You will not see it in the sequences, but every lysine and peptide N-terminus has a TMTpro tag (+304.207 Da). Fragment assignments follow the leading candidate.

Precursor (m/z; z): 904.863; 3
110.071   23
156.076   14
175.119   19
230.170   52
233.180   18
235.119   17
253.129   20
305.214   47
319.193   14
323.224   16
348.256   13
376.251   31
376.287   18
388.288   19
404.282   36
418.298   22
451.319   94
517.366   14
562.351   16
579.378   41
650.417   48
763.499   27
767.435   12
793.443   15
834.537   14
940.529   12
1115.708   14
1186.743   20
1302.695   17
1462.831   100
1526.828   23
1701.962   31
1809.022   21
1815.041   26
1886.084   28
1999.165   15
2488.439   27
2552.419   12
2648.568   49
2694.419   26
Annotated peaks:
- y1, 451.319
- y2, 579.378
- y3, 650.417
- y4, 763.499
- y5, 834.537
- y8, 1115.708
- y9, 1186.743
- b1, 376.251
- b11, 1526.828
- y2-NH3, 562.351
- b11-CH4SO, 1462.831
- b14-CH4SO, 1701.962
- b15-CH4SO, 1815.041
- b16-CH4SO, 1886.084
- b17-CH4SO, 1999.165
- a1, 348.256
- intact tag, 305.214
ID: AM[Oxidation]PNTRPPIIDAPALALAQK
Match confidence: tentative
Other possibilities: AMP[Oxidation]NTRPPIIDAPALALAQK, speculative; AMPNTRP[Oxidation]PIIDAPALALAQK, speculative; AMPNTRPP[Oxidation]IIDAPALALAQK, speculative
The doubt is over which residue is modified.
Source protein: Multifunctional protein CAD (Cad, B2RQC6)
Protein positions: 1502-1521
Observed mass: 2711.567 Da

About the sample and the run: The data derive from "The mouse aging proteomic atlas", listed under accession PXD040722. Taxonomy: Mus musculus. Recorded for this sample: strain: C57BL/6J; genotype: wild type; mixed in run: ages 6, 15, 24 and 30 months. Digestion enzyme: trypsin. Spectra were acquired on Orbitrap Fusion Lumos.